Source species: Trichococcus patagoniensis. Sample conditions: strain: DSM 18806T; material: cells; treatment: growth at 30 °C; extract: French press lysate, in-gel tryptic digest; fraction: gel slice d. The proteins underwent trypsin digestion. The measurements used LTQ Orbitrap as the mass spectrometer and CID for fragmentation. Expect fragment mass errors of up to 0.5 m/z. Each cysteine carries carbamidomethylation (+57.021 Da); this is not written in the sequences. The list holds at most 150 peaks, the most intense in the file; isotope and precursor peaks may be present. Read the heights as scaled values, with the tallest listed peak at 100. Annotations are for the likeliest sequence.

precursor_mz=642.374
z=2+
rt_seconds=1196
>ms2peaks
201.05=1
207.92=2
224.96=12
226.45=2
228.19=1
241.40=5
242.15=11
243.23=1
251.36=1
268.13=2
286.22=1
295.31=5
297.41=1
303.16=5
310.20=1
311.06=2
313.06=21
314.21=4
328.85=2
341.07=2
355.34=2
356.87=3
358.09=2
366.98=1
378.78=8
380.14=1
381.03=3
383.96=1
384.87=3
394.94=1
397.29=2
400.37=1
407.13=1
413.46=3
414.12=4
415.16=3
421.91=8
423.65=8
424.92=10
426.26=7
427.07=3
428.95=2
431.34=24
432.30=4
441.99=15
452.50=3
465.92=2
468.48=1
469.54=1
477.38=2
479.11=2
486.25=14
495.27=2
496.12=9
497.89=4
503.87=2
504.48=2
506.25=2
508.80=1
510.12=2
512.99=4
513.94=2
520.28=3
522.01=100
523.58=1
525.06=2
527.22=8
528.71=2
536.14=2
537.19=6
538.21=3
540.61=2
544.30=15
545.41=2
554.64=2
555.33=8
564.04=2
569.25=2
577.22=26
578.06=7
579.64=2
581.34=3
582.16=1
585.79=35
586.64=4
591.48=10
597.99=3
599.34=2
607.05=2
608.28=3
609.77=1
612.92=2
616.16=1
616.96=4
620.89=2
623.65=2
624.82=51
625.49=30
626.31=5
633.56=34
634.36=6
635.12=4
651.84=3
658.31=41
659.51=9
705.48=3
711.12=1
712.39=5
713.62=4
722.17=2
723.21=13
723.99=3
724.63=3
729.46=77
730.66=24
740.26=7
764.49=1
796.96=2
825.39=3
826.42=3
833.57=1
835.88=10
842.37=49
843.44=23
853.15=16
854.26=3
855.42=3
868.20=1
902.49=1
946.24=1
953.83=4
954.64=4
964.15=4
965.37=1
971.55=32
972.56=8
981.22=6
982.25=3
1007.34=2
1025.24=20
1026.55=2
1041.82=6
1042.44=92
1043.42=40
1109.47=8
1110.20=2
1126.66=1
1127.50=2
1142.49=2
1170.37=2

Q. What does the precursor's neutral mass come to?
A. 1282.733 Da, obtained as 2 × (m/z − 1.00728).

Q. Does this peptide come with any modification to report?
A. Modifications to report: none.

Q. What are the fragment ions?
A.
303.16 y2 +KR
431.34 y3 +Q
544.30 y4 +I
658.31 y5 +N
729.46 y6 +A
842.37 y7 +L
421.91 y7^2
971.55 y8 +E
486.25 y8^2
1042.44 y9 +A
522.01 y9^2
585.79 y10^2 +Q
242.15 b2 +LQ
313.06 b3 +A
441.99 b4 +E
555.33 b5 +L
740.26 b7 +AN
853.15 b8 +I
1109.47 b10 +QK
224.96 b2-NH3
537.19 b5-H2O
608.28 b6-H2O
723.21 b7-NH3
527.22 y4-NH3 or a5
633.56 precursor-H2O^2
432.30 y3 isotope
545.41 y4 isotope
659.51 y5 isotope
843.44 y7 isotope
854.26 b8 isotope
972.56 y8 isotope
1043.42 y9 isotope

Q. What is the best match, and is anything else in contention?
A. LQAELANIQKR, 99%

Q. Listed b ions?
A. b2, b3, b4, b5, b7, b8 and b10.

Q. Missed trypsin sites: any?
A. Total missed: 1 (after K10).